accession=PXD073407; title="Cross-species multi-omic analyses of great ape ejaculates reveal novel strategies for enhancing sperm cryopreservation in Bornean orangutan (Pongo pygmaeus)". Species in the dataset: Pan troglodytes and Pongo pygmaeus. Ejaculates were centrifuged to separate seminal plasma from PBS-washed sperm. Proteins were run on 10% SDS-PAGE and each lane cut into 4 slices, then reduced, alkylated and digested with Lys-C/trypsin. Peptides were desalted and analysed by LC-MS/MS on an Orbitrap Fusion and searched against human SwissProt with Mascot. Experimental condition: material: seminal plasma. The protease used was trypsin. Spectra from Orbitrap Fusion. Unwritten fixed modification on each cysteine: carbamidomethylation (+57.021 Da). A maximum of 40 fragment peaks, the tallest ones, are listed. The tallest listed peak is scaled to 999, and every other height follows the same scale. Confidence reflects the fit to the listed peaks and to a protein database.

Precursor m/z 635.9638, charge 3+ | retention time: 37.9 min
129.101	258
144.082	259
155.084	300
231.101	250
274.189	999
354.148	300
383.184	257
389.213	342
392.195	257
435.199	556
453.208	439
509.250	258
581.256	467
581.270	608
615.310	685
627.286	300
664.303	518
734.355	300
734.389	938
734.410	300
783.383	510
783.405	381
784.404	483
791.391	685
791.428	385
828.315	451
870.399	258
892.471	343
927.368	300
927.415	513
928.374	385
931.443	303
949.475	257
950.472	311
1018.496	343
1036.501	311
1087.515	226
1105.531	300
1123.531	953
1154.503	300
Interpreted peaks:
274.19  y2
389.21  y3
734.39  y6
791.39  y7
949.48  y9
1036.50  y10
1123.53  y11
453.21  b4
581.27  b5
870.40  b8
1018.50  y10-H2O
1105.53  y11-H2O
435.20  b4-H2O
664.30  b6-H2O
383.18  b7-H2O^2+
1154.50  b12-H2O
Possible sequences:
1) HTS(fo)VQTTSSGTGPFTDVR, low
2) (fo)-HTSVQTTSSGTGPFTDVR, very low
3) HT(fo)SVQTTSSGTGPFTDVR, very low
Precursor neutral mass: 1904.870 Da